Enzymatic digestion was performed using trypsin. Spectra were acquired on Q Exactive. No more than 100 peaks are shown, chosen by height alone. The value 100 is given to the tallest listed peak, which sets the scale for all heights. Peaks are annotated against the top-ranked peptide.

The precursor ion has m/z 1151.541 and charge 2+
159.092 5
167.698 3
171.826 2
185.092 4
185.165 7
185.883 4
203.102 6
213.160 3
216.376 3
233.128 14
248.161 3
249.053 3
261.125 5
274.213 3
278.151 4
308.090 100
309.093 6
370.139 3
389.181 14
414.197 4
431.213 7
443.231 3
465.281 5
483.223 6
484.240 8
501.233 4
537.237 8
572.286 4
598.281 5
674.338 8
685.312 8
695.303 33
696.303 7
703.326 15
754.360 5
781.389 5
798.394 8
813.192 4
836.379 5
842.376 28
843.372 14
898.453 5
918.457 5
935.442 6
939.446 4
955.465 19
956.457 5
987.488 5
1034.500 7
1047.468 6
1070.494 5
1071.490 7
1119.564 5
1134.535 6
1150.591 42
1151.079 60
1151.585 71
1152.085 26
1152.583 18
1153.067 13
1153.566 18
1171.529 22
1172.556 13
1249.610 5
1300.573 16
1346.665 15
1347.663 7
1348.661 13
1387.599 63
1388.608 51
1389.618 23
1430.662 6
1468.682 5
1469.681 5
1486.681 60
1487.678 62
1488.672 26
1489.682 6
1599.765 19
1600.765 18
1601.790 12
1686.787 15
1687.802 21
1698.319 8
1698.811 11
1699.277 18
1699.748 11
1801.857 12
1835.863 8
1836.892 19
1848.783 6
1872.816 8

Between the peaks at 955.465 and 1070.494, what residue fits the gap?
Peak-to-peak difference 115.029; matches aspartate (D), residue mass 115.027.

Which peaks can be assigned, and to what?
248.161 y2+, 537.237 y4+, 695.303 y6+, 842.376 y7+, 955.465 y8+, 1070.494 y9+, 1171.529 y10+, 1300.573 y11+, 1387.599 y12+, 1486.681 y13+, 1599.765 y14+, 1686.787 y15+, 203.102 b2+, 431.213 b4+, 703.326 b7+, 1468.682 y13-H2O+, 185.092 b2-H2O+, 484.240 b5-H2O+, 598.281 b6-H2O+, 685.312 b7-H2O+, 798.394 b8-H2O+, 898.453 b9-NH3+, 185.165 int(IV-CO), 213.160 int(IV), 414.197 int(LDAN), 696.303 y6+ isotope, 843.372 y7+ isotope, 1388.608 y12+ isotope, 1389.618 y12+ 2nd isotope, 1469.681 y13-H2O+ isotope, 1487.678 y13+ isotope, 1488.672 y13+ 2nd isotope, 1489.682 y13+ 3rd isotope, 1600.765 y14+ isotope, 1687.802 y15+ isotope

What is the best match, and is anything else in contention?
#1 TTLDANSIVSETDIFGTC[Carbamidomethyl]ETK, probability 99%